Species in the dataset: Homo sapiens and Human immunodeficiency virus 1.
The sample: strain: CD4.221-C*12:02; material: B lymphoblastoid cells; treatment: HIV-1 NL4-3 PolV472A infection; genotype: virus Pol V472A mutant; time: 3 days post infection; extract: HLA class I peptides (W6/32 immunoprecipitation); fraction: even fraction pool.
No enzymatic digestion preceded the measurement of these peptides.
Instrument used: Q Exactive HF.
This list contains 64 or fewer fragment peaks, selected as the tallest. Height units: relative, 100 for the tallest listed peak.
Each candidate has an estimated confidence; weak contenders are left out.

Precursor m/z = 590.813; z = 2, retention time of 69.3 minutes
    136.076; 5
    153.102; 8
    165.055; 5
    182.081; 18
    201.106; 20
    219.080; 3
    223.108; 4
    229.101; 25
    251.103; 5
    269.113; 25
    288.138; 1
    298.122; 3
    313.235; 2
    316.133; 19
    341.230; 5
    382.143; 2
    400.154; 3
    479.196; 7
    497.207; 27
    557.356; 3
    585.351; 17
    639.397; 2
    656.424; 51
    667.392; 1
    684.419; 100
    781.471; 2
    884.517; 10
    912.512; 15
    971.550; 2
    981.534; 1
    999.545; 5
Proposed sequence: RALPFVPMSY
Chance of being right: 0.99
Modified residues: none
Theoretical neutral mass: 1179.6111 Da
Intensity explained: 95%
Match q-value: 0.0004
Organism: Homo sapiens
Residues whose order the peaks leave open: R1-L3, P4-F5
Labelled peaks: [(136.076, "imm(Y)"), (182.081, "y1"), (201.106, "internal PM-28"), (219.080, "internal MS"), (229.101, "internal PM"), (251.103, "y2-18"), (269.113, "y2"), (298.122, "internal PMS-18"), (313.235, "a3"), (316.133, "internal PMS"), (341.230, "b3"), (382.143, "y3-18"), (400.154, "y3"), (479.196, "y4-18"), (497.207, "y4"), (557.356, "a5"), (585.351, "b5"), (656.424, "a6"), (667.392, "b6-17"), (684.419, "b6"), (781.471, "b7"), (884.517, "a8"), (912.512, "b8"), (971.550, "a9"), (981.534, "b9-18"), (999.545, "b9")]